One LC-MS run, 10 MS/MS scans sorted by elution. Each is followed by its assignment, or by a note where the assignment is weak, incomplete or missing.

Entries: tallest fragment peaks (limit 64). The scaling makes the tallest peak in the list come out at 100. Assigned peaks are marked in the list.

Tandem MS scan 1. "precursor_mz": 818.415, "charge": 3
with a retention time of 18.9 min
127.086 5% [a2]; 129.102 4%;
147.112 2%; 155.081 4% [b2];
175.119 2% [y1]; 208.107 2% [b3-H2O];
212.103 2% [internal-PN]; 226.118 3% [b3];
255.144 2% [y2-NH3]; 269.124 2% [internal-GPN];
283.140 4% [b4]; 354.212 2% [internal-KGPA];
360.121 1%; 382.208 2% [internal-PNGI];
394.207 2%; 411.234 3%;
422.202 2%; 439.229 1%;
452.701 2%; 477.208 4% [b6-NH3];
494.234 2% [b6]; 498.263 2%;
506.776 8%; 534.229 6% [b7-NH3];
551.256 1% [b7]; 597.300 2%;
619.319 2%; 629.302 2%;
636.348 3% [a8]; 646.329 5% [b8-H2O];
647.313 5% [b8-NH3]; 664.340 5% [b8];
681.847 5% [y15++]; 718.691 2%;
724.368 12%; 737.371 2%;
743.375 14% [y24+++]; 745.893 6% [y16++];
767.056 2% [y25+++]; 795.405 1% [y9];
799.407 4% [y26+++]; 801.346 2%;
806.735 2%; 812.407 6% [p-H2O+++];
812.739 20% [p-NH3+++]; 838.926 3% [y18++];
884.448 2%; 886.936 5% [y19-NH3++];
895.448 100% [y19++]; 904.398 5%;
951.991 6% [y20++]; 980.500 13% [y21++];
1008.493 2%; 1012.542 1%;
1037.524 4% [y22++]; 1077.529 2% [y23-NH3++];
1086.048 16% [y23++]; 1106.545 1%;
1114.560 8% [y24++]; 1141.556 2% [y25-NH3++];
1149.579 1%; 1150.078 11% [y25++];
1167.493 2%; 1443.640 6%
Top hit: GPAGPNGIP(ox)GEKGPAGERGAP(ox)GPAGPR
Conf.: 0.35
Close rivals: another sequence or form, 0.65

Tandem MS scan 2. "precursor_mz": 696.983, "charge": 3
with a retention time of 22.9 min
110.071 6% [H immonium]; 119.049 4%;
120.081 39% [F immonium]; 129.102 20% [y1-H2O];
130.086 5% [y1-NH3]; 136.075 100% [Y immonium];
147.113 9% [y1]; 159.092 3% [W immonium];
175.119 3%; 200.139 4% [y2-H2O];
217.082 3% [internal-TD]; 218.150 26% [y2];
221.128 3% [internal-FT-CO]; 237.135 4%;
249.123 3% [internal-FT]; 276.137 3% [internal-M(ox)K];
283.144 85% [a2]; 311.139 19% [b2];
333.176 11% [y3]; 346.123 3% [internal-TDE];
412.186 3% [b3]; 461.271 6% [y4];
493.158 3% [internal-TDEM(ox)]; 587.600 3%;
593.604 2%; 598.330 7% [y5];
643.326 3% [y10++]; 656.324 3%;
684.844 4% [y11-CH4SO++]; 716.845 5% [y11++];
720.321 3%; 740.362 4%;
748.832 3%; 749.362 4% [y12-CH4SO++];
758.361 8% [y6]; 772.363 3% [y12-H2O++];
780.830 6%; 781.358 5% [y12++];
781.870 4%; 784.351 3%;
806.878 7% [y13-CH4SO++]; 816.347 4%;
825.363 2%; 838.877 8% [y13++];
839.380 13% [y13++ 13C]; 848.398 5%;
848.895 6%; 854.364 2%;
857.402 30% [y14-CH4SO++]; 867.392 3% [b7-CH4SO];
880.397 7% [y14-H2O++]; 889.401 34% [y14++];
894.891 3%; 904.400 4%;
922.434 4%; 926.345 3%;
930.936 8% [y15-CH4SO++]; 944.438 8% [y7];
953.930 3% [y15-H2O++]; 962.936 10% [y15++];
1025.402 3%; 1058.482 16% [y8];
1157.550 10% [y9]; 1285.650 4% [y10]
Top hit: YFTDEM(ox)KVNWC(cam)HKDAK selected as M+1
Conf.: 0.99

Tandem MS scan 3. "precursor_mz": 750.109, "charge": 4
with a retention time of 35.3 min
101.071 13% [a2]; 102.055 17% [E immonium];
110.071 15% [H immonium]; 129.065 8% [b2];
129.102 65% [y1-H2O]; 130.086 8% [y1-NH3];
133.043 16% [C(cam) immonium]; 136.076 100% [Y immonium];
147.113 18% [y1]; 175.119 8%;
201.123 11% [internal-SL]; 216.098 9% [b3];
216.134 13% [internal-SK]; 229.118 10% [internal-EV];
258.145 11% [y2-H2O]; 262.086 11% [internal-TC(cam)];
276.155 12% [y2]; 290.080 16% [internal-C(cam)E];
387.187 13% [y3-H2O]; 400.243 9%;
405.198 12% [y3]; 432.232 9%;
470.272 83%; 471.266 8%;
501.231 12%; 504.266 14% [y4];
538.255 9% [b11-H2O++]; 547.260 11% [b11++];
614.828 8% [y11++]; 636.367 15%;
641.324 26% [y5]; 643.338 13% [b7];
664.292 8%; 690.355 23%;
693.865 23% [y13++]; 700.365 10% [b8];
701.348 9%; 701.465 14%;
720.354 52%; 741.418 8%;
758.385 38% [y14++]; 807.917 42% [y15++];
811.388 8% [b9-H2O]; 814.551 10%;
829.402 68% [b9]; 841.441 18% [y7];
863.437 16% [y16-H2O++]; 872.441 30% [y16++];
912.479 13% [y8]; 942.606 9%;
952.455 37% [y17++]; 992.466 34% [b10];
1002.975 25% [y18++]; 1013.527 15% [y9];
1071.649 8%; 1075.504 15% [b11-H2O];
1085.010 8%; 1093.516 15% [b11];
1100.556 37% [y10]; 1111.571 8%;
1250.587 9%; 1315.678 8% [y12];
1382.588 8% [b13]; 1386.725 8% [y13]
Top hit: GASLKDAGEYTC(cam)EVEASKSTASLHVEEK selected as M+1
Conf.: 0.99

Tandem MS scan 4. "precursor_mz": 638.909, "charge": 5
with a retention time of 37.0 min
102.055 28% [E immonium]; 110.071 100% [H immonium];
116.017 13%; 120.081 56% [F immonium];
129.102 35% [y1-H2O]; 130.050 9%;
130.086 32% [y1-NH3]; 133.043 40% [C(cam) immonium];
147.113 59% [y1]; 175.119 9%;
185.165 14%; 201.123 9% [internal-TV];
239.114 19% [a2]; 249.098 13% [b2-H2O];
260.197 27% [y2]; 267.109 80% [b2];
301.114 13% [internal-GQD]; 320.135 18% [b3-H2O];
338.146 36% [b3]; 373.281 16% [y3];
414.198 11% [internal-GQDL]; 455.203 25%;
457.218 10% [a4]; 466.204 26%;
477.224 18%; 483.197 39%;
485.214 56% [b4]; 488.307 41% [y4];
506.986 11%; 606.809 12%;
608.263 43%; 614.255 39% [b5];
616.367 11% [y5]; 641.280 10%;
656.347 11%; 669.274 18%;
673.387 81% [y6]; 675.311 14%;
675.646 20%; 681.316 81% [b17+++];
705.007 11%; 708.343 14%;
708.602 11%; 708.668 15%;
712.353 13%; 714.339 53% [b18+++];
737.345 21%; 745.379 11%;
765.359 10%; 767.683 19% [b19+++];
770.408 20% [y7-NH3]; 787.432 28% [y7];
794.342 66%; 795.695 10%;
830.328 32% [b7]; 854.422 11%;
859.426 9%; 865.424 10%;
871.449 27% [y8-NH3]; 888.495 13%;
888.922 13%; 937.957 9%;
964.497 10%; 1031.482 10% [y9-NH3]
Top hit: HEAFETDFTVHKDRVNDVC(cam)TNGQDLIK selected as M+2
Conf.: 0.98

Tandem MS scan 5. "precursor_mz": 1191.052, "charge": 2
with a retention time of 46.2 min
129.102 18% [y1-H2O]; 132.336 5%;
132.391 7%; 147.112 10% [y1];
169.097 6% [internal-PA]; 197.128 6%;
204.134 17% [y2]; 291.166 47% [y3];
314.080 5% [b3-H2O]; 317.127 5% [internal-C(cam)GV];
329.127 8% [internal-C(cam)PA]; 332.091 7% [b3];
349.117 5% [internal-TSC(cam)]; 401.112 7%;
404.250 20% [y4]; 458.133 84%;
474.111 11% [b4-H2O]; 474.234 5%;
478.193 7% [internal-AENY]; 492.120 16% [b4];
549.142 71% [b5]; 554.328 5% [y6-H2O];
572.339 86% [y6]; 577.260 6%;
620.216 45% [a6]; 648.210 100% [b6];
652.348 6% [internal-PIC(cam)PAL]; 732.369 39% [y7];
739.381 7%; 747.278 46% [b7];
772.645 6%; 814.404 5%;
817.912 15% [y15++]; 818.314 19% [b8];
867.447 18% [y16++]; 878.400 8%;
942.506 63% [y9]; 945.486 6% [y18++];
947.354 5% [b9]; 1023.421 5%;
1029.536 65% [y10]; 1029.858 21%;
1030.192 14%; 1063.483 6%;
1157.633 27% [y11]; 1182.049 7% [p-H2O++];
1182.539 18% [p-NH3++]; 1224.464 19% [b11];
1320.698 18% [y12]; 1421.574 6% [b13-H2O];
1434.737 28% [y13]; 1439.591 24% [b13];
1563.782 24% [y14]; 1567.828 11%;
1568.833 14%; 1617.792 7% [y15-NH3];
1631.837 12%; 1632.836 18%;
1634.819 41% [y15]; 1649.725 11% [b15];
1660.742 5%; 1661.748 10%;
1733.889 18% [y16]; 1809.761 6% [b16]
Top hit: C(pyrocam)TSC(cam)GVVAENYKSPIC(cam)PALSGK
Conf.: 0.70
Close rivals: another sequence or form, 0.30

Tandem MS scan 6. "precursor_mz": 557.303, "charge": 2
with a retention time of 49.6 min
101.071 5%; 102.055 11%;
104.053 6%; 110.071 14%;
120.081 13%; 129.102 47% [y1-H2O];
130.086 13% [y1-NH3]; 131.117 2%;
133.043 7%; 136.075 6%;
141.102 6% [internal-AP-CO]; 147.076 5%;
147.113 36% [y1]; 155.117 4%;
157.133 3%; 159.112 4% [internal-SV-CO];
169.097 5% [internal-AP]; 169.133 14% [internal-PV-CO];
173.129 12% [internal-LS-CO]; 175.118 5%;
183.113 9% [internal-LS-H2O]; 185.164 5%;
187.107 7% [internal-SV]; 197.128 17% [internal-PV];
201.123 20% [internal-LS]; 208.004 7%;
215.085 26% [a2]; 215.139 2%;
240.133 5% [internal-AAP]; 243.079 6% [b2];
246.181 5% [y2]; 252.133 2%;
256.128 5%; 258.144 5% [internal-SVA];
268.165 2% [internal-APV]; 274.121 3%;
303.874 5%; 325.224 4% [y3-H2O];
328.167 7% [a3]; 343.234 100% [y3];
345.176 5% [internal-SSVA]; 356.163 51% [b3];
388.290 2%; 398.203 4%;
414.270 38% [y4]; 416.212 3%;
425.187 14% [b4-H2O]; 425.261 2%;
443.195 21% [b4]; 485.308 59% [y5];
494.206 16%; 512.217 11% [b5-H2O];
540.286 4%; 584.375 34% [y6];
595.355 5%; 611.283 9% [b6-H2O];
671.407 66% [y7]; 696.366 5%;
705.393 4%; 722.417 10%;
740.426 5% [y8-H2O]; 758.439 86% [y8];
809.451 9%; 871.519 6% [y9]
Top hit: C(pyrocam)VLSSVAAPVK
Conf.: 0.75
Close rivals: another sequence or form, 0.25

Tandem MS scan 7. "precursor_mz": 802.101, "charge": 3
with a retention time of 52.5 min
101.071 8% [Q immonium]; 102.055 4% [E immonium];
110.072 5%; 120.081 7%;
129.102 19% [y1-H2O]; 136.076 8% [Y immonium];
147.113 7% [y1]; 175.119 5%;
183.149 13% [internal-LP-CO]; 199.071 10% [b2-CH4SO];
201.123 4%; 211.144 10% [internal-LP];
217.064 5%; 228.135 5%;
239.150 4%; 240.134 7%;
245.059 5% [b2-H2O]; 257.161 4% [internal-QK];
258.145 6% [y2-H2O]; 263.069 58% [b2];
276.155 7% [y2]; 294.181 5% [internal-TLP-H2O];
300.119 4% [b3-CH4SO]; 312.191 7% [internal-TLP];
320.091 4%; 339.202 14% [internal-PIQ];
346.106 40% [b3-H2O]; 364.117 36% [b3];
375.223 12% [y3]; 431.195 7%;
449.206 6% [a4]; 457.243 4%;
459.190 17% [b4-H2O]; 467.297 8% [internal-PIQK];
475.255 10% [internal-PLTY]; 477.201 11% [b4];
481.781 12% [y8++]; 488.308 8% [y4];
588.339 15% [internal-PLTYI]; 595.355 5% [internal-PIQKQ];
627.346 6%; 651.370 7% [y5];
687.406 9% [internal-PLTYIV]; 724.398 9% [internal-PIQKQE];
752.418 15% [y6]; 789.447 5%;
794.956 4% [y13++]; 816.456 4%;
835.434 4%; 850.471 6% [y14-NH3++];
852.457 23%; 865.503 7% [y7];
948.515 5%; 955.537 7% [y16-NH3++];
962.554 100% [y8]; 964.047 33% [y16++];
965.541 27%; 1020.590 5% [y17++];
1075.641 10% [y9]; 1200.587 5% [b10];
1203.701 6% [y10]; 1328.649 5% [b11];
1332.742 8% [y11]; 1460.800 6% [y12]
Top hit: M(ox)DTLPIQKQEQIPLTYIVEK selected as M+1
Conf.: 0.99

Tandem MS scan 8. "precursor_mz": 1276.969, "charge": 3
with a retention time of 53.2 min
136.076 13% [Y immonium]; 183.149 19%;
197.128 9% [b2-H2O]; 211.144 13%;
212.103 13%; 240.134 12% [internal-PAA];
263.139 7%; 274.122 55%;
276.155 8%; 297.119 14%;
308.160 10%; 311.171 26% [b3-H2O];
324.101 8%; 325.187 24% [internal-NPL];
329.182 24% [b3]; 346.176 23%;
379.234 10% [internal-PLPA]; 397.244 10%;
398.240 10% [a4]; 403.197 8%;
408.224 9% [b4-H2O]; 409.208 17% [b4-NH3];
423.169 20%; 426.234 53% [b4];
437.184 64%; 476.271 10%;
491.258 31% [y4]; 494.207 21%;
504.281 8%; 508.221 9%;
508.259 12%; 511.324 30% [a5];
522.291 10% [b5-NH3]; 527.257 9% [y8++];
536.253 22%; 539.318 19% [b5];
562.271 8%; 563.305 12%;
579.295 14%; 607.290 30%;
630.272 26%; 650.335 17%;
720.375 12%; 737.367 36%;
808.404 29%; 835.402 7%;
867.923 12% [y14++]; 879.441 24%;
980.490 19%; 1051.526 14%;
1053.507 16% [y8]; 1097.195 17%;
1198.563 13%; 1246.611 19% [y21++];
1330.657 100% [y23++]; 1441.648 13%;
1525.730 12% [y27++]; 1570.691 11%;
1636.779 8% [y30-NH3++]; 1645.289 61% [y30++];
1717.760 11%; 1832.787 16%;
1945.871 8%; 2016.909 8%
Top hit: ITNPLPAASSTDPAPFANINTPVLQEDYRQDSQTR selected as M+1
Conf.: 0.90

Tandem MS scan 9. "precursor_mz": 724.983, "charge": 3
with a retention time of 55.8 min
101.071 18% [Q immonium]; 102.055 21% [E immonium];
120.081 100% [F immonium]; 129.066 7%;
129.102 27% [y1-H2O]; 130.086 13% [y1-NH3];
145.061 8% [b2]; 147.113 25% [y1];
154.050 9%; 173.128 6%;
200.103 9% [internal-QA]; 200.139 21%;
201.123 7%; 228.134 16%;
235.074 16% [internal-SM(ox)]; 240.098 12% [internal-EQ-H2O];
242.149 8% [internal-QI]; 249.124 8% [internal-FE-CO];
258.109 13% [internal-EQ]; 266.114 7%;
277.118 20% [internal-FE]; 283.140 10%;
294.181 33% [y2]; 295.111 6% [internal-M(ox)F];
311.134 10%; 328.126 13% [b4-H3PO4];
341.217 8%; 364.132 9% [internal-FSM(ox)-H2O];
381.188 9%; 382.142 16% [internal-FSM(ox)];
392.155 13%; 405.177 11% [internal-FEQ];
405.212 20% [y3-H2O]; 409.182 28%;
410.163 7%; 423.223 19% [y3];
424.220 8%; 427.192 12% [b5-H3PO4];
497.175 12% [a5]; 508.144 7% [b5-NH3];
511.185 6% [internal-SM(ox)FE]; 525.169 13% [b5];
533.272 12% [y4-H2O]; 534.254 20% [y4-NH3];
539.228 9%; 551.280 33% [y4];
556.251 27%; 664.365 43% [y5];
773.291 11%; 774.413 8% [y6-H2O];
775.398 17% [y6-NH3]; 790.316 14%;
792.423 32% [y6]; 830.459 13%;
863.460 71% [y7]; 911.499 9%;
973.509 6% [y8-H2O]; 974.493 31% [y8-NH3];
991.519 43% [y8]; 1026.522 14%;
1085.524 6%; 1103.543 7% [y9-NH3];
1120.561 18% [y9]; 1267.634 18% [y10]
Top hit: GSS(ph)NVFSM(ox)FEQAQIQEFK
Conf.: 0.90
Close rivals: GS(ph)SNVFSM(ox)FEQAQIQEFK, 0.10

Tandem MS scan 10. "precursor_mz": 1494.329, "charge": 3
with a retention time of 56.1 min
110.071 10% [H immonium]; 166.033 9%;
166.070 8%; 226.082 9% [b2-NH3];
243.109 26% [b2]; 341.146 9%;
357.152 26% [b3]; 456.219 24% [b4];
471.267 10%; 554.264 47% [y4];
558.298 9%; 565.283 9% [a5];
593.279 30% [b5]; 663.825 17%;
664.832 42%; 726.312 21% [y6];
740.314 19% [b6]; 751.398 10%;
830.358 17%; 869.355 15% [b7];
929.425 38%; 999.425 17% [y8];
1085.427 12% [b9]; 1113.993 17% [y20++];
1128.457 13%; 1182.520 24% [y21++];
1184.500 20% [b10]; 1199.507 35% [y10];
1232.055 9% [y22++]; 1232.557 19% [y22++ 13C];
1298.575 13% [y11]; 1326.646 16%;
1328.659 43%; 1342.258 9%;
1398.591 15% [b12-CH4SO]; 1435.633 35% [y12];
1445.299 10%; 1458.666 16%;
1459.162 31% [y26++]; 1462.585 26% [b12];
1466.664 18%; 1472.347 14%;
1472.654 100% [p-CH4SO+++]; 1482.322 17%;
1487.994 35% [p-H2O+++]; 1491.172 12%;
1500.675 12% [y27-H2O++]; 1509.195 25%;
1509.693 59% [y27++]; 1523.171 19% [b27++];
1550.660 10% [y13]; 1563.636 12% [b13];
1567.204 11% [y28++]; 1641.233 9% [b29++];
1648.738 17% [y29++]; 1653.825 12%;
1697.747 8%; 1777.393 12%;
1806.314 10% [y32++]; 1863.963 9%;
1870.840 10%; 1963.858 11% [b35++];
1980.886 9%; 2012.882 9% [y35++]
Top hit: NQNVHM(ox)ESEVYDTPEN(deam)IVHGSGSQLFDHVAEC(cam)LGDFMEK selected as M+1
Conf.: 0.80
Close rivals: NQNVHM(ox)ESEVYDTPENIVHGSGSQLFDHVAEC(cam)LGDFMEK selected as M+2, 0.05

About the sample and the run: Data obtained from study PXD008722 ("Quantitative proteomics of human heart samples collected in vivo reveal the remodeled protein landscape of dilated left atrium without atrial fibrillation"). Derived from Homo sapiens. The sample: material: right atrium biopsy; clinical group: mitral valve regurgitation; fraction: 11. Proteolysis was carried out with trypsin. Instrument and fragmentation method: Q Exactive, HCD.